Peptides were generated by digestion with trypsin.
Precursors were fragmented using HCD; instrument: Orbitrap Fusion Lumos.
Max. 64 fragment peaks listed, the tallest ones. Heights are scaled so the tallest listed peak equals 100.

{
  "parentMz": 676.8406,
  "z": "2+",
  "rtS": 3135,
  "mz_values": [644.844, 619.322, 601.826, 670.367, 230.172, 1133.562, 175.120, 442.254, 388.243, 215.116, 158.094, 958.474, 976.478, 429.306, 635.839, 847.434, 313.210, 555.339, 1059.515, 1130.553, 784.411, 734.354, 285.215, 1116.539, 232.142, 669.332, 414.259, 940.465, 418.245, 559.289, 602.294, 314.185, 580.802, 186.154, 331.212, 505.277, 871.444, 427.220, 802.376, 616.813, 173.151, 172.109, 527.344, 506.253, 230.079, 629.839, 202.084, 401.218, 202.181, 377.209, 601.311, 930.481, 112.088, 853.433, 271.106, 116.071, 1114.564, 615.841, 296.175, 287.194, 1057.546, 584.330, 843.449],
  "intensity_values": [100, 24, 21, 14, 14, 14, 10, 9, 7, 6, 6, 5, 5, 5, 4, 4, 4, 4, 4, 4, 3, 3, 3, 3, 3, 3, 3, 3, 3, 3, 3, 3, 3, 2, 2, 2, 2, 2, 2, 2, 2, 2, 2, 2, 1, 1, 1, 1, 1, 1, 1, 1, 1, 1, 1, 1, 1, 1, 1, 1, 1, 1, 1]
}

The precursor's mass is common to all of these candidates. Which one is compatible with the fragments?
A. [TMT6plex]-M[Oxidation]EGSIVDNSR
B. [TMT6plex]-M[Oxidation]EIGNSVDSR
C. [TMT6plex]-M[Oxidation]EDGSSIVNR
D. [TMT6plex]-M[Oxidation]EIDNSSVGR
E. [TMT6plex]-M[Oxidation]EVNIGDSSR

Which one? D, [TMT6plex]-M[Oxidation]EIDNSSVGR. Matches (b and y ions) = 5 for A, 7 for B, 5 for C, 9 for D and 5 for E.

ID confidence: very strong
Interpreted peaks:
mz,ion
112.088,imm. R-NH3
158.094,y1-NH3
175.120,y1
215.116,y2-NH3
230.172,whole tag
232.142,y2
314.185,y3-NH3
331.212,y3
377.209,b1
401.218,y4-NH3
418.245,y4
442.254,b2-CH4SO
505.277,y5
506.253,b2
555.339,b3-CH4SO
601.311,y6-H2O
602.294,y6-NH3
619.322,y6
644.844,parent-CH4SO(2+)
670.367,b4-CH4SO
784.411,b5-CH4SO
847.434,y8
871.444,b6-CH4SO
958.474,y9-H2O
976.478,y9
1057.546,b8-CH4SO
1114.564,b9-CH4SO